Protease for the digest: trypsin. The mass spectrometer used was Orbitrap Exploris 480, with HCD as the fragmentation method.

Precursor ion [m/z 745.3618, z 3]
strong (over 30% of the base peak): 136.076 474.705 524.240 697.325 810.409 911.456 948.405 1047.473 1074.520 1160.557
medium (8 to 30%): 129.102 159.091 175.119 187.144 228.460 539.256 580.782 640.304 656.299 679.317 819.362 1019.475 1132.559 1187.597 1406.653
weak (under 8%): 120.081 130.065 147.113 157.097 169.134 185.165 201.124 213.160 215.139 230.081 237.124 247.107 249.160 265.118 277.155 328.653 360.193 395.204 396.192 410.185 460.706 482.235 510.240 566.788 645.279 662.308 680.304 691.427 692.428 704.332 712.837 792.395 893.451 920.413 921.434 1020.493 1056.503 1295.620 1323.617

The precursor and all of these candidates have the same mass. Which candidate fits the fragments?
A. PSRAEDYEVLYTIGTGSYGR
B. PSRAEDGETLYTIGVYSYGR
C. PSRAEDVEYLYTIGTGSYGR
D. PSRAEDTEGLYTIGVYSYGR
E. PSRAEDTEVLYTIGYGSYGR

Candidate A.

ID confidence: very high, 99%
Assignments: Imm-Y (136.076); a2 (157.097); y1 (175.119); internal VL-CO (185.165); internal TI-CO (187.144); internal VL (213.160); internal TI (215.139); internal YT-CO (237.124); internal YT-H2O (247.107); internal LY-CO (249.160); internal YT (265.118); internal LY (277.155); b6²⁺ (328.653); y3 (395.204); b7²⁺ (410.185); b8²⁺ (474.705); y4 (482.235); b9²⁺ (524.240); y5 (539.256); b10²⁺ (580.782); y6 (640.304); b6 (656.299); b11²⁺ (662.308); y7-H2O (679.317); y7-NH3 (680.304); y7 (697.325); b12²⁺ (712.837); y8-H2O (792.395); y8 (810.409); b7 (819.362); y9-H2O (893.451); y9 (911.456); a8 (920.413); b8 (948.405); a9 (1019.475); b9 (1047.473); y10-H2O (1056.503); y10 (1074.520); a10 (1132.559); b10 (1160.557); y11 (1187.597); a11 (1295.620); b11 (1323.617); b12-H2O (1406.653)